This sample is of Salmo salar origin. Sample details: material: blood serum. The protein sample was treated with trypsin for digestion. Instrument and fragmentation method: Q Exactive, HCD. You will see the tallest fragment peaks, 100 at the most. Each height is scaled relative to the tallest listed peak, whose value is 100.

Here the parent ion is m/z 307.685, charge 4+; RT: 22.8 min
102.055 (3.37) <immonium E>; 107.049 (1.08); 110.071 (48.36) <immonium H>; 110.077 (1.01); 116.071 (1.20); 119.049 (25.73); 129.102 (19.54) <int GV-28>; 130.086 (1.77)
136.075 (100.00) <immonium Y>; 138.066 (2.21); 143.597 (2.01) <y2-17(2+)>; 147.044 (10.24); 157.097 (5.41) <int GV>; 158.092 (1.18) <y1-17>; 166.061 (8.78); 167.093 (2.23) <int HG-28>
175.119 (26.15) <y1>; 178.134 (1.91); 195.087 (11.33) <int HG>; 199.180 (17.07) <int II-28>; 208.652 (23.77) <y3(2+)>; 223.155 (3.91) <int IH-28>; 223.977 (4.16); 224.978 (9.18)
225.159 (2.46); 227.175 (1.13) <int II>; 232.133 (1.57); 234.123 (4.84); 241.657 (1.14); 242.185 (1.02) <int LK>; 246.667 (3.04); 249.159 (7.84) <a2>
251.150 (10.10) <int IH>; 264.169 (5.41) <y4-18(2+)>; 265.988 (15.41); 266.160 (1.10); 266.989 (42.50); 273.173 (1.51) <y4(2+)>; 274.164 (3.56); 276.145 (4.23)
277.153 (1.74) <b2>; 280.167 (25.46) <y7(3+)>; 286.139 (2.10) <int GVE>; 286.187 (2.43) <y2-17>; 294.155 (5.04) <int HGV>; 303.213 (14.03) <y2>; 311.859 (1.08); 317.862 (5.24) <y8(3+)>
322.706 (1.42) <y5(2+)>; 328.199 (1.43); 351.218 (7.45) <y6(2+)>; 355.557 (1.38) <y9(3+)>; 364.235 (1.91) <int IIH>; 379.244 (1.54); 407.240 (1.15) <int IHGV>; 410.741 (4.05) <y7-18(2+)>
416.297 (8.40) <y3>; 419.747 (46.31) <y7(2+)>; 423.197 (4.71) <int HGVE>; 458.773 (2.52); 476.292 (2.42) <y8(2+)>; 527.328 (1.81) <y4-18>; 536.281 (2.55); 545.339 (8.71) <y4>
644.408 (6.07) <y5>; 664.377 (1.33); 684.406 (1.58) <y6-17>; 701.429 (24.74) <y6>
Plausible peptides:
1. YIIHGVELKR (0.99)
Molecular formula: C57H94N16O14
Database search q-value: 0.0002
Precursor neutral mass: 1226.711 Da